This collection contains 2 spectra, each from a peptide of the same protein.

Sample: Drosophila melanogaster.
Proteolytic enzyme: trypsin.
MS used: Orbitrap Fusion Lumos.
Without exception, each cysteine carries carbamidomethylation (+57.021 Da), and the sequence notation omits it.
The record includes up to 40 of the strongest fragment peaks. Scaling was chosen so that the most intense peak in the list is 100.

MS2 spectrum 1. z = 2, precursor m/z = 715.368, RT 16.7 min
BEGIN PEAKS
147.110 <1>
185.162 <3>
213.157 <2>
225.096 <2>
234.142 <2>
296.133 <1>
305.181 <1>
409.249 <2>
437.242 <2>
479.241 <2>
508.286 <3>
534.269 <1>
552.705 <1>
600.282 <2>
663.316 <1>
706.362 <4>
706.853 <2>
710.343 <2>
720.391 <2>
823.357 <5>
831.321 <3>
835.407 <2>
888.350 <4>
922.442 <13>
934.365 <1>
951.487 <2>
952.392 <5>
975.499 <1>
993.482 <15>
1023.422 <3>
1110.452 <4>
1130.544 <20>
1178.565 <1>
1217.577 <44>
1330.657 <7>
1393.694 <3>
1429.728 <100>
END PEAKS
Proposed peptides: {"VISHASDLQSSASK": "near certain"}
Fragment ions:
y1: 147.11
a2: 185.16
b2: 213.16
int(SH): 225.10
y2: 234.14
int(SHA): 296.13
y3: 305.18
y5: 479.24
b5: 508.29
y12-H2O^2: 600.28
precursor-H2O^2: 706.36
precursor-NH3^2: 706.85
b7: 710.34
y7: 720.39
y8: 835.41
y9: 922.44
b9: 951.49
y10: 993.48
y11: 1130.54
b12-H2O: 1178.57
y12: 1217.58
y13: 1330.66
precursor: 1429.73
Likely also present: GSDRDGGADGM(+15.99)SAECECNIK (3+), giving y4 534.27, b9 831.32, y8 1023.42, y9 1110.45

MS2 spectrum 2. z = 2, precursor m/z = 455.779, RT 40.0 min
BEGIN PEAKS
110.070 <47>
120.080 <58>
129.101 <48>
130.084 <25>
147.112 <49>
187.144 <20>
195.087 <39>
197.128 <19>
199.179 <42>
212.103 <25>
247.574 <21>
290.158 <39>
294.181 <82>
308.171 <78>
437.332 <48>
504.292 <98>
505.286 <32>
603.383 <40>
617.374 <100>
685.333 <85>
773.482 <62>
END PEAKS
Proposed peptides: {"HGLPVIFK": "near certain"}
Fragment ions:
imm(H): 110.07
imm(F): 120.08
y1-H2O: 129.10
y1-NH3: 130.08
y1: 147.11
b2: 195.09
int(PV): 197.13
b3-H2O: 290.16
y2: 294.18
b3: 308.17
b5: 504.29
y5: 603.38
b6: 617.37
y7: 773.48

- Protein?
  Pyruvate carboxylase (Pcb, Q0E9E2).

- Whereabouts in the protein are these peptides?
  HGLPVIFK (189-196), VISHASDLQSSASK (431-444).

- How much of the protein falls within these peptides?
  22 of 1197 residues, which is 2%.